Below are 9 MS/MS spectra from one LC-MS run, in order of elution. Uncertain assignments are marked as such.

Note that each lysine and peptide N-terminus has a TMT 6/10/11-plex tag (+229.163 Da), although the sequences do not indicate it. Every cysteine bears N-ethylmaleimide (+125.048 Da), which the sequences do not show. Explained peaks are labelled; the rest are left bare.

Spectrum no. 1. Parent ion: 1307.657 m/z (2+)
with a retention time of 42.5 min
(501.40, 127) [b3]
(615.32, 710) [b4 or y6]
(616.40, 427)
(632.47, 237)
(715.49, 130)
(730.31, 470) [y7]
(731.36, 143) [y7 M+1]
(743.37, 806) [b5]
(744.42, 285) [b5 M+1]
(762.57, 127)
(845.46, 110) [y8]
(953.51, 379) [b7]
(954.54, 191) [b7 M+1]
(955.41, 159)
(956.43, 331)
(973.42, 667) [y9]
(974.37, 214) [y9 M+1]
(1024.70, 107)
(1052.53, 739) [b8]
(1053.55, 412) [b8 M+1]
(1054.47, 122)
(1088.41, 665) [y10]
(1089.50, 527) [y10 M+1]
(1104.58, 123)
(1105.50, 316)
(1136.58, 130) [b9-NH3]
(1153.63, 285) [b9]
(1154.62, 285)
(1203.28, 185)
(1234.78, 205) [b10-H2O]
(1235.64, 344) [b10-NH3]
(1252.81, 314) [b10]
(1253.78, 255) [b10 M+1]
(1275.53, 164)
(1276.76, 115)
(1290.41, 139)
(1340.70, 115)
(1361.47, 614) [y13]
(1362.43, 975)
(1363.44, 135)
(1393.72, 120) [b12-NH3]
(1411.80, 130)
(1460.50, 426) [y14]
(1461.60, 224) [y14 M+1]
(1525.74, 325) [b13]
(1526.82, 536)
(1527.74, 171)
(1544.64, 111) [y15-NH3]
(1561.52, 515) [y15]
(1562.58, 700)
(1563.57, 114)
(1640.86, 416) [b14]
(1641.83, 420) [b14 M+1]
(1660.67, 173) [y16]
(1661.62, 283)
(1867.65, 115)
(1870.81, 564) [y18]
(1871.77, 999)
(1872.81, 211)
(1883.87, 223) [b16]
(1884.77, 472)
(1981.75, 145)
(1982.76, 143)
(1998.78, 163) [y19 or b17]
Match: ALSNQPIVTVSADDQDDTANGPR via the M+1 peak
Match confidence: uncertain
Alternative assignments: ALSN[+0.9840]QPIVTVSADDQDDTANGPR (outside chance); ALSNQPIVTVSADDQDDTAN[+0.9840]GPR (outside chance)
Either deamidation, or the instrument picked a heavier isotope.

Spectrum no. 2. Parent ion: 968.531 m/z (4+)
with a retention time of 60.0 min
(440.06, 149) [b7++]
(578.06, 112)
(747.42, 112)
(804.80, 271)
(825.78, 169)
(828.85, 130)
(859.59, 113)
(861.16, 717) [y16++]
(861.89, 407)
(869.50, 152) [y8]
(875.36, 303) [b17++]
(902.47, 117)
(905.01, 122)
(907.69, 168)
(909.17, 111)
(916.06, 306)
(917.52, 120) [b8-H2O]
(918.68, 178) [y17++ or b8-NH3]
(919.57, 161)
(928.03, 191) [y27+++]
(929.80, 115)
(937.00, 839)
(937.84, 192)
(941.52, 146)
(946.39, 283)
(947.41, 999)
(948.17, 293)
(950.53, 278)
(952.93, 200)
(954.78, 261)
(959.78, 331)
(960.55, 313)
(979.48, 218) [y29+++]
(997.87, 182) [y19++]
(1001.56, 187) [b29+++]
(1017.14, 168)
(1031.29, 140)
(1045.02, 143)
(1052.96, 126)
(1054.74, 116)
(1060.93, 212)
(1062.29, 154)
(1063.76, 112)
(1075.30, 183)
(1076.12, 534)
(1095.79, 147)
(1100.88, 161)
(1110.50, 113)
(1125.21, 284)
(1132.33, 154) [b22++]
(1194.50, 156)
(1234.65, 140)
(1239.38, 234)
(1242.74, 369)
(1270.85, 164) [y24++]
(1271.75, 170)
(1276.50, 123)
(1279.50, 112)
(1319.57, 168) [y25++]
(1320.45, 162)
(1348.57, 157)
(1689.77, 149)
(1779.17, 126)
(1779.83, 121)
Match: RIPGAGPGPGSGPGPTYQSADLGPTLLTRPGQPTLTR via the M+1 peak
Match confidence: probable
Alternative assignments: RIPGAGPGPGSGPGPTYQ[+0.9840]SADLGPTLLTRPGQPTLTR (outside chance)
Either deamidation, or the instrument picked a heavier isotope.
Calculated mass: 3869.0751 Da; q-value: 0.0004; Residues the ladder does not order: R1-P7, P9-G10, S11-G12, G14-Y17, S19-D21, G23-R29, P30-R37

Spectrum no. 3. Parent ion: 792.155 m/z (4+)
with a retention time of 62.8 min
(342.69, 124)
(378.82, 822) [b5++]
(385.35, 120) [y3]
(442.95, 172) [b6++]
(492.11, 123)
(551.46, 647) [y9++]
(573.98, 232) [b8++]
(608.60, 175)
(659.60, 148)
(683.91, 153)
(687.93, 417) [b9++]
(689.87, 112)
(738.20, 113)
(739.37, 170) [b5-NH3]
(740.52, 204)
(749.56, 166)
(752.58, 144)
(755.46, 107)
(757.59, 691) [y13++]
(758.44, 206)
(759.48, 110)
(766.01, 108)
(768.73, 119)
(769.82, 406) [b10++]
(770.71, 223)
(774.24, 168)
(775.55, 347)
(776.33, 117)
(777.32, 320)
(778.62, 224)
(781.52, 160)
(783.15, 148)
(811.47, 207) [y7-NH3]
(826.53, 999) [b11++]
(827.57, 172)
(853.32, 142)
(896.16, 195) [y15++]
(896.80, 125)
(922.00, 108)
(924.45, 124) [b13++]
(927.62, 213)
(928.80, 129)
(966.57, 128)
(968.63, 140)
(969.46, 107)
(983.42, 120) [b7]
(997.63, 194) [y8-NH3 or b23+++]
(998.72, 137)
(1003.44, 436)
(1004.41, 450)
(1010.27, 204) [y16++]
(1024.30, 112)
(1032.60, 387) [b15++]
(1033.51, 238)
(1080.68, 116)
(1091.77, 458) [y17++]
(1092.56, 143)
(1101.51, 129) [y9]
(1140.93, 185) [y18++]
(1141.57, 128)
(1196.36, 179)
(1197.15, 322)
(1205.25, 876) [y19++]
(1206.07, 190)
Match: ARPSDQVYCYNPVTDSWSTVRPLR via the M+1 peak
Match confidence: secure
Calculated mass: 3163.5712 Da; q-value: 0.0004; Residues the ladder does not order: A1-D5, P12-V13, T14-D15, S16-R21, P22-R24

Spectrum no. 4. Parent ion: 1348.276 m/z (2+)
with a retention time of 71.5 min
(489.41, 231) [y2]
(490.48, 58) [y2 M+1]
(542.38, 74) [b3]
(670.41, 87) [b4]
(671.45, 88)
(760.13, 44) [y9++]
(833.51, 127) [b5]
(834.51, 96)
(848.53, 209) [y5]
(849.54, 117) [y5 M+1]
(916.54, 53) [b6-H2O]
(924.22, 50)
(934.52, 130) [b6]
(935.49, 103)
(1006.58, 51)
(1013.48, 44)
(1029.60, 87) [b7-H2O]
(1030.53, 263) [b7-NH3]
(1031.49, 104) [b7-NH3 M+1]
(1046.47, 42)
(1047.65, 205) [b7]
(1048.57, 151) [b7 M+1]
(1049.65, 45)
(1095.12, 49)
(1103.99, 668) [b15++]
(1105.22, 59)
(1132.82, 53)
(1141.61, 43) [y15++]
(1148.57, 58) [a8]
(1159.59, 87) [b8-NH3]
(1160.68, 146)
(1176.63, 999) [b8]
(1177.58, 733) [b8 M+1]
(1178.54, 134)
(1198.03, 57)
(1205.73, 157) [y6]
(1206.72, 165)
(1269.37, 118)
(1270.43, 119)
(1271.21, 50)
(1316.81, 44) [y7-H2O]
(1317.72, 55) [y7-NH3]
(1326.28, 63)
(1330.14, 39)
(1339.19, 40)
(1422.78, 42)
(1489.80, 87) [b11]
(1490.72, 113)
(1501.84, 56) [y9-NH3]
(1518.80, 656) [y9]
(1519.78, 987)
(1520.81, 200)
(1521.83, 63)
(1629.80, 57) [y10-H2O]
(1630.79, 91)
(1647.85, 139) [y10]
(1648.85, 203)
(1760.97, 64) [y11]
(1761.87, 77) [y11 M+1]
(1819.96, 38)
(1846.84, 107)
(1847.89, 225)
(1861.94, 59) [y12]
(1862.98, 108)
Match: ALQQYTLEPSEKPFDLK via the M+1 peak
Match confidence: secure
Calculated mass: 2693.5249 Da; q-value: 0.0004; Residues the ladder does not order: A1-L2, P9-E11, P13-D15, L16-K17

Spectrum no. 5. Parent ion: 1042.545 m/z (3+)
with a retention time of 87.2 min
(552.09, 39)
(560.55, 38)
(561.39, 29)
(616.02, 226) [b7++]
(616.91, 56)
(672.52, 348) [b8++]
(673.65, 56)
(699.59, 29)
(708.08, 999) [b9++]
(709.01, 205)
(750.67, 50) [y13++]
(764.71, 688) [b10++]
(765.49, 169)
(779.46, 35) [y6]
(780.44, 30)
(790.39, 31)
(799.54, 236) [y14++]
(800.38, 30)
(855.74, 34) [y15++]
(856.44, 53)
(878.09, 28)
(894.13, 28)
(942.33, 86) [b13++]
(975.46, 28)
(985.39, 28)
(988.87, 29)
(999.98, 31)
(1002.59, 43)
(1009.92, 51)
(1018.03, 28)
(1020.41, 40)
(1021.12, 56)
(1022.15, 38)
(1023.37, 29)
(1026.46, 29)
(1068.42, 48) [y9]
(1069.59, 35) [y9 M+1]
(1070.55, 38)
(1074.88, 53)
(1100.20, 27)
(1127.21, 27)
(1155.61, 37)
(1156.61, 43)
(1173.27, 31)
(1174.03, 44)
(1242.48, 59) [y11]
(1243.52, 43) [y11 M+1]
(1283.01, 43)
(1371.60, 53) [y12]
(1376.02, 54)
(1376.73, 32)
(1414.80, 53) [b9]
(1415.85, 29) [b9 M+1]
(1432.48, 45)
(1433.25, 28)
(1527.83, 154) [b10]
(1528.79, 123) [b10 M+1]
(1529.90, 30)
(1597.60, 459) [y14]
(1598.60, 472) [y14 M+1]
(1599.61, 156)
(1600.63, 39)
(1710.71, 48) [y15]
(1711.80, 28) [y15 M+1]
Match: KVVEGMQLALPEESSSSDSMWLSR via the M+1 peak
Match confidence: secure
Calculated mass: 3123.5986 Da; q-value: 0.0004; Residues the ladder does not order: K1-Q7, S16-D18, S19-R24

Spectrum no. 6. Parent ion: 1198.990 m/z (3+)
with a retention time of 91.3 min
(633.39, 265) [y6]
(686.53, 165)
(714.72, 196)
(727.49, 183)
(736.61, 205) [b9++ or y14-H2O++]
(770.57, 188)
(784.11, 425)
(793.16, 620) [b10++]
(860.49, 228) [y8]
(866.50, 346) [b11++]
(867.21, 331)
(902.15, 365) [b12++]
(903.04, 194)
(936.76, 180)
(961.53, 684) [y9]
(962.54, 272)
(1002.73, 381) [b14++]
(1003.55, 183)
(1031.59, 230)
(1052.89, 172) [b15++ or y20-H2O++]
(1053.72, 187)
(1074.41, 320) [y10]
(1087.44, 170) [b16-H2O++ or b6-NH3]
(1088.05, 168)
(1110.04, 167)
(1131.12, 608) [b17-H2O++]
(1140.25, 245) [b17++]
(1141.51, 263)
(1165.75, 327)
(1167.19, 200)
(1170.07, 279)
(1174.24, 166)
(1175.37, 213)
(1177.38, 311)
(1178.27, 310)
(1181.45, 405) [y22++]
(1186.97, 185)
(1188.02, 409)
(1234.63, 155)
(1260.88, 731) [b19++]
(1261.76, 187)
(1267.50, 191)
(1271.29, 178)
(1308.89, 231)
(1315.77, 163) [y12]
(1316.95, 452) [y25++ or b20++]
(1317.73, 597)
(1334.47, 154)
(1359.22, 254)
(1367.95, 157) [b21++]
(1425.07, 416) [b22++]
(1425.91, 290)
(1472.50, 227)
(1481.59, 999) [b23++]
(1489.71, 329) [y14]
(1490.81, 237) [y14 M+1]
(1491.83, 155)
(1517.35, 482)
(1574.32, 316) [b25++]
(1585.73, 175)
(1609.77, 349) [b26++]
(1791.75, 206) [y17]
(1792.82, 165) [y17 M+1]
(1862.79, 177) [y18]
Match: LDKFAAEHTIFASNTSSLQITNIANATTR via the M+1 peak
Match confidence: uncertain
Alternative assignments: LDKFAAEHTIFASN[+0.9840]TSSLQITNIANATTR (uncertain); LDKFAAEHTIFASNTSSLQ[+0.9840]ITNIANATTR (outside chance)
Either deamidation, or the instrument picked a heavier isotope.

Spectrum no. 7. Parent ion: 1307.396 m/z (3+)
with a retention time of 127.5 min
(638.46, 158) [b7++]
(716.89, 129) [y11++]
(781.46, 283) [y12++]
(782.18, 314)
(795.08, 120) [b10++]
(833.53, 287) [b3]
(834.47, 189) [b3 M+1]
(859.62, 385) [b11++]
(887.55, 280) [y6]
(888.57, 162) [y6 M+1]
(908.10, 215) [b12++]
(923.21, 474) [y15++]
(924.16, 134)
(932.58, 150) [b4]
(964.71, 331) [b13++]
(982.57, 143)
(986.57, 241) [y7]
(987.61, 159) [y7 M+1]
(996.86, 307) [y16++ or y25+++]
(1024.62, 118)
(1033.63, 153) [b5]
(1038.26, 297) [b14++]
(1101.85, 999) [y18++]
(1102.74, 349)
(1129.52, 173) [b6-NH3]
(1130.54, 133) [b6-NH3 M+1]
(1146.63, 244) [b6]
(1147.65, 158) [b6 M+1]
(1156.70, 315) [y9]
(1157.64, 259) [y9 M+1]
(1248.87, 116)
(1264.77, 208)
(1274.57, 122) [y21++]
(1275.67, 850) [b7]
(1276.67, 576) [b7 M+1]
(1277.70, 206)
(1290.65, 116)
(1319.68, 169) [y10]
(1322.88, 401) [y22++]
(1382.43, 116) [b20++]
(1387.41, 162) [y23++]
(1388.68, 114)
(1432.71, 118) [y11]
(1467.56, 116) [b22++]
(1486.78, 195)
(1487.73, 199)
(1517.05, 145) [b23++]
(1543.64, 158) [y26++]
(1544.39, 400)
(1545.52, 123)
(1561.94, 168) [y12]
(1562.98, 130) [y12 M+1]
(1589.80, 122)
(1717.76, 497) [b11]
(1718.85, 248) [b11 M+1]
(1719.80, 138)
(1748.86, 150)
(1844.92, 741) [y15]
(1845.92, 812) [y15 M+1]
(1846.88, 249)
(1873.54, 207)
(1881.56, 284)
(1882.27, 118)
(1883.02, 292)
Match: KMDVTIEPSEEPLFPADELYGIVGANLKR via the M+1 peak
Match confidence: secure
Calculated mass: 3918.1421 Da; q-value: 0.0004; Residues the ladder does not order: K1-D3, S9-E10, P15-D17, G21-I22, G24-R29

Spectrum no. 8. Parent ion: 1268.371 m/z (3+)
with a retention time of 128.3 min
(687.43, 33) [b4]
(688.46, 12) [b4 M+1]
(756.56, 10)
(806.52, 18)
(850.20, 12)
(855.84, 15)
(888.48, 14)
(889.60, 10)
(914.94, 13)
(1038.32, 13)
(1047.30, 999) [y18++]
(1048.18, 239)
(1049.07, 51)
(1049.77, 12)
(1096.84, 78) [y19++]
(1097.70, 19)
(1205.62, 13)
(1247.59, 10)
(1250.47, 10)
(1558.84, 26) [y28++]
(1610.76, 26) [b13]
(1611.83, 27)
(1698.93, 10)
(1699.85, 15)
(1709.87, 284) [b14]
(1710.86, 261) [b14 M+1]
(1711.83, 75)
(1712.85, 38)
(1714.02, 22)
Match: MNIVPIVNTNDAVVPPAEPNSDLQGVNVISVK via the M+1 peak
Match confidence: outside chance
Alternative assignments: MNIVPIVN[+0.9840]TNDAVVPPAEPNSDLQGVNVISVK (outside chance); MNIVPIVNTN[+0.9840]DAVVPPAEPNSDLQGVNVISVK (outside chance)
Either deamidation, or the instrument picked a heavier isotope.

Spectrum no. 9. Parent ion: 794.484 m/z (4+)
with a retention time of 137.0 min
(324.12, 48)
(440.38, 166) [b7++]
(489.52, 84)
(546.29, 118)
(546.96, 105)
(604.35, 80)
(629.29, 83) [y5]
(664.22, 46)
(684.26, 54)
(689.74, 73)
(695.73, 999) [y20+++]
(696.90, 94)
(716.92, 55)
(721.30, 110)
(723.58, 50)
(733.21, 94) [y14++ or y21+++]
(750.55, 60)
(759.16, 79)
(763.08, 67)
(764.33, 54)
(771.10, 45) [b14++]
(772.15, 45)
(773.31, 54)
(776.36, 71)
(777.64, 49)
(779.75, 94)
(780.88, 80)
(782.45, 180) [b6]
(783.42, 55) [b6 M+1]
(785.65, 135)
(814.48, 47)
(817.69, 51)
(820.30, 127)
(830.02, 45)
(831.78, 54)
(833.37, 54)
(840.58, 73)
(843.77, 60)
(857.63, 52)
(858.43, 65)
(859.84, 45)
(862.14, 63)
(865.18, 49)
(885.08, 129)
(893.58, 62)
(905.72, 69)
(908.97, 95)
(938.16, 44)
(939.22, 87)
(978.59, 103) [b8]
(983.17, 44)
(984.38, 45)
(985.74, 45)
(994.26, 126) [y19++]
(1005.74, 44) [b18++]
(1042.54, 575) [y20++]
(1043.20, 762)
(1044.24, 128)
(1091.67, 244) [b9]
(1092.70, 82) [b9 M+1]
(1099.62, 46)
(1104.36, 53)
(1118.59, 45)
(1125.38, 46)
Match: IITGPAPVLPPAALR[+14.0157]TPTPAGPTIMPLIR
Match confidence: outside chance

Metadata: The biological source of the sample is Mus musculus. Digest: trypsin. Mass spectrometer: LTQ Orbitrap Velos. Fragmentation method: CID. Fragment m/z values are accurate only to about 0.5.